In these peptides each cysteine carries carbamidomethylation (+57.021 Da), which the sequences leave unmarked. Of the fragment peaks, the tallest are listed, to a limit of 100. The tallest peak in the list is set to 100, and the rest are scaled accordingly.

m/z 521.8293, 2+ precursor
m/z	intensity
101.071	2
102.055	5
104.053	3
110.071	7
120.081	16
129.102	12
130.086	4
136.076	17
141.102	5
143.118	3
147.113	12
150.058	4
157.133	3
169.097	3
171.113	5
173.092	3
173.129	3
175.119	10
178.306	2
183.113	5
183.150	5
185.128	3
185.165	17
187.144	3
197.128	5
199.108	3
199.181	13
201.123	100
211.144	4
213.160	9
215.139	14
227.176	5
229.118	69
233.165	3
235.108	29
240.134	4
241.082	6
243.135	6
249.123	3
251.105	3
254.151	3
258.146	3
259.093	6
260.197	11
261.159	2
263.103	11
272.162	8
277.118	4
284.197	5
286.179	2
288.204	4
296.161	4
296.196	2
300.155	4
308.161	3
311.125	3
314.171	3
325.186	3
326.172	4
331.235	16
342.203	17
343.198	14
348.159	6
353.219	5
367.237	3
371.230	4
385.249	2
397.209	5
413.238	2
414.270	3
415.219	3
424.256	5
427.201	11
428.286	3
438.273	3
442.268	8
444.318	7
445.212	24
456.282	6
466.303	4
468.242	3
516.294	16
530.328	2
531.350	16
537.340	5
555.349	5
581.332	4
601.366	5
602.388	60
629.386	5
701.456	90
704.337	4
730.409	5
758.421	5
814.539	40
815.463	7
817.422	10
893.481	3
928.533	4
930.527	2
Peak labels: {"y1+ +K": 147.113, "y2+ +L": 260.197, "y3+ +A": 331.235, "y4+ +I": 444.318, "y5+ +S": 531.350, "y6+ +A": 602.388, "y7+ +V": 701.456, "y8+ +I": 814.539, "b2+ +DL": 229.118, "b3+ +I": 342.203, "y1-H2O+": 129.102, "y1-NH3+": 130.086, "b6-H2O+": 581.332, "a2+": 201.123, "int. VA-CO": 143.118, "int. IA-CO": 157.133, "int. VA": 171.113, "int. IA": 185.128, "int. IV-CO": 185.165, "int. LI-CO": 199.181, "int. IV": 213.160, "int. LI": 227.176, "int. VAS-H2O": 240.134, "int. ASI-H2O": 254.151, "int. VAS": 258.146, "int. ASI": 272.162, "int. IVA": 284.197, "int. ASIA": 343.198, "int. IVAS": 371.230}
Ranked matches:
1. DLIVASIALK [very high]
Modifications: none
Chemical formula: C48H87N11O14
Theoretical neutral mass: 1041.6434 Da
Explained intensity: 58%
Neutral mass: 1041.644 Da
Order not shown by the fragments: D1-L2

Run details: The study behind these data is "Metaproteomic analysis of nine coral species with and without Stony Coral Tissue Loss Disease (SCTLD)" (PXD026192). Recorded for this sample: organism: Dichocoenia stokesii; material: coral nubbin (tissue with skeleton). Protein cleavage by trypsin. Instrument used: Orbitrap Fusion Lumos.